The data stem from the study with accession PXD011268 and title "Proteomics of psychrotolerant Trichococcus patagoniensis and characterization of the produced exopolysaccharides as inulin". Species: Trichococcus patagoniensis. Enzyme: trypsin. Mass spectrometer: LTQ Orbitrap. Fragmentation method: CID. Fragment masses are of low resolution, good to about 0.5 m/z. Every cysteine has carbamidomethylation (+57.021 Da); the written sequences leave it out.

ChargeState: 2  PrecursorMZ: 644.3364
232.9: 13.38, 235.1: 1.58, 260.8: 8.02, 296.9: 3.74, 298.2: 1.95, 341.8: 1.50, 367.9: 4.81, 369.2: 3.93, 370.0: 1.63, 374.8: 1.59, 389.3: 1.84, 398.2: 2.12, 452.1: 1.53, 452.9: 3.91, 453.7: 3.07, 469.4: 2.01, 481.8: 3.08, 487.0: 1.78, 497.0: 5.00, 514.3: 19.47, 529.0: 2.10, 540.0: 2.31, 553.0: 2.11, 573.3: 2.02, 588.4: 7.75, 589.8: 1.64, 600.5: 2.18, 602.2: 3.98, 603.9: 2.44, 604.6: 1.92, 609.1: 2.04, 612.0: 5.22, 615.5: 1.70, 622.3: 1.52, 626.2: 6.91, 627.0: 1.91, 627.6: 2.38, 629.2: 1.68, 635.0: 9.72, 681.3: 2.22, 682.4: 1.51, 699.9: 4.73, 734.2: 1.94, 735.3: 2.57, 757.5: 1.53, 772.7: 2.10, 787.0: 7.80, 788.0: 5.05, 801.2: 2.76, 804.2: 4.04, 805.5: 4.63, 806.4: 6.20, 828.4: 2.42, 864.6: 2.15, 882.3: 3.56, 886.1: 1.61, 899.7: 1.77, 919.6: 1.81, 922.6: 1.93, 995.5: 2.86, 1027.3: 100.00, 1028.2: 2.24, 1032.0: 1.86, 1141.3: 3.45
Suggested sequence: M(ox)LPENVQAEIK (prob. 99%)
Molecular formula: C55H94N14O19S
Error: +3.3 ppm
From protein: Phosphoribosylformylglycinamidine cyclo-ligase (purM, A0A2T5IIF6)
Residues: 260-270
Measured neutral mass: 1286.658 Da
Assigned peaks:
232.9: 13.38 (a2), 235.1: 1.58 (none), 260.8: 8.02 (b2), 296.9: 3.74 (none), 298.2: 1.95 (none), 341.8: 1.50 (none), 367.9: 4.81 (none), 369.2: 3.93 (none), 370.0: 1.63 (none), 374.8: 1.59 (none), 389.3: 1.84 (none), 398.2: 2.12 (none), 452.1: 1.53 (none), 452.9: 3.91 (none), 453.7: 3.07 (none), 469.4: 2.01 (none), 481.8: 3.08 (none), 487.0: 1.78 (none), 497.0: 5.00 (none), 514.3: 19.47 (y9^2), 529.0: 2.10 (none), 540.0: 2.31 (none), 553.0: 2.11 (none), 573.3: 2.02 (none), 588.4: 7.75 (none), 589.8: 1.64 (none), 600.5: 2.18 (none), 602.2: 3.98 (none), 603.9: 2.44 (none), 604.6: 1.92 (none), 609.1: 2.04 (none), 612.0: 5.22 (none), 615.5: 1.70 (none), 622.3: 1.52 (none), 626.2: 6.91 (none), 627.0: 1.91 (none), 627.6: 2.38 (none), 629.2: 1.68 (none), 635.0: 9.72 (parent-H2O^2), 681.3: 2.22 (none), 682.4: 1.51 (none), 699.9: 4.73 (none), 734.2: 1.94 (none), 735.3: 2.57 (none), 757.5: 1.53 (none), 772.7: 2.10 (none), 787.0: 7.80 (none), 788.0: 5.05 (none), 801.2: 2.76 (y7), 804.2: 4.04 (none), 805.5: 4.63 (none), 806.4: 6.20 (none), 828.4: 2.42 (none), 864.6: 2.15 (none), 882.3: 3.56 (b8-NH3), 886.1: 1.61 (none), 899.7: 1.77 (none), 919.6: 1.81 (none), 922.6: 1.93 (none), 995.5: 2.86 (none), 1027.3: 100.00 (y9), 1028.2: 2.24 (none), 1032.0: 1.86 (none), 1141.3: 3.45 (b10)